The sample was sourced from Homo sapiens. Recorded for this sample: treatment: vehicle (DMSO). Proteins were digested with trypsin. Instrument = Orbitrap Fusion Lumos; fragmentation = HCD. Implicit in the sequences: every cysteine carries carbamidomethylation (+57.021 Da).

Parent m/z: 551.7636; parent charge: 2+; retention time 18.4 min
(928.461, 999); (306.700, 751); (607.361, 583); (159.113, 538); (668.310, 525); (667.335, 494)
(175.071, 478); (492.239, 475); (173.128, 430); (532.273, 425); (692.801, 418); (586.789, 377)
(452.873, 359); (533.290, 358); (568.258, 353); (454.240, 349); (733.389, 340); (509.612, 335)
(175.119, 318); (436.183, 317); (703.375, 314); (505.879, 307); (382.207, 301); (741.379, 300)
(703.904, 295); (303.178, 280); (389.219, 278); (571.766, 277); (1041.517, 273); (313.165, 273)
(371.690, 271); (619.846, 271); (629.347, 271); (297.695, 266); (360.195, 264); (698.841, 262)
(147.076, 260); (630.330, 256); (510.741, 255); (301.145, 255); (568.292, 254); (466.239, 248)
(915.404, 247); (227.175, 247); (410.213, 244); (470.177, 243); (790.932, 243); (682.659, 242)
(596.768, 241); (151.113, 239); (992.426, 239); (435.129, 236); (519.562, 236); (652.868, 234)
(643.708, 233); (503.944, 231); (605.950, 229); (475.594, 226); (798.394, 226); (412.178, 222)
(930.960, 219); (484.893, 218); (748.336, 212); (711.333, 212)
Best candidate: no reliable match
Precursor neutral mass: 1101.513 Da